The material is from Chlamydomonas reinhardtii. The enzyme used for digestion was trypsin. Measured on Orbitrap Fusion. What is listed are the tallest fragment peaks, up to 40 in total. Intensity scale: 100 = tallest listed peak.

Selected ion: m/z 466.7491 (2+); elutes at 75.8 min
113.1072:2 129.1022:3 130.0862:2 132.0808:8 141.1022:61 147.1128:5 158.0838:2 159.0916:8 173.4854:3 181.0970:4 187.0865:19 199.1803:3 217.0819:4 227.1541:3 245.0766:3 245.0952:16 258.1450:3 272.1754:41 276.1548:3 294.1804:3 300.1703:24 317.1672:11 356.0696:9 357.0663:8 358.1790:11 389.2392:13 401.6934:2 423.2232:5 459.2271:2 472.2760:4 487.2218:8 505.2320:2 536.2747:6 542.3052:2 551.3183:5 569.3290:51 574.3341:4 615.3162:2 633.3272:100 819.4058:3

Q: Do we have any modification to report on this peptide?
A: Yes, this peptide has oxidation on M4.

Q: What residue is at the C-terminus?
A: Lysine [K].

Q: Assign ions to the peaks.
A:
m/z 129.1022: y1-H2O
m/z 130.0862: y1-NH3
m/z 147.1128: y1
m/z 159.0916: imm. W
m/z 245.0952: int PM[Oxidation]
m/z 258.1450: y2-H2O
m/z 272.1754: a2
m/z 276.1548: y2
m/z 300.1703: b2
m/z 317.1672: y5++
m/z 358.1790: int PM[Oxidation]L
m/z 389.2392: y3
m/z 401.6934: y6-NH3++
m/z 472.2760: y4-CH4SO
m/z 487.2218: int PM[Oxidation]LE
m/z 536.2747: y4
m/z 569.3290: y5-CH4SO
m/z 615.3162: y5-H2O
m/z 633.3272: y5
m/z 819.4058: y6

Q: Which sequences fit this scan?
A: {"LWPM[Oxidation]LEK": "secure"}

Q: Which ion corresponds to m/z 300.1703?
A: mz=300.1703; ion=b2; description=the first 2 residues (LW), charge 1+

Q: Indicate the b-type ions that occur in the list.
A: b2.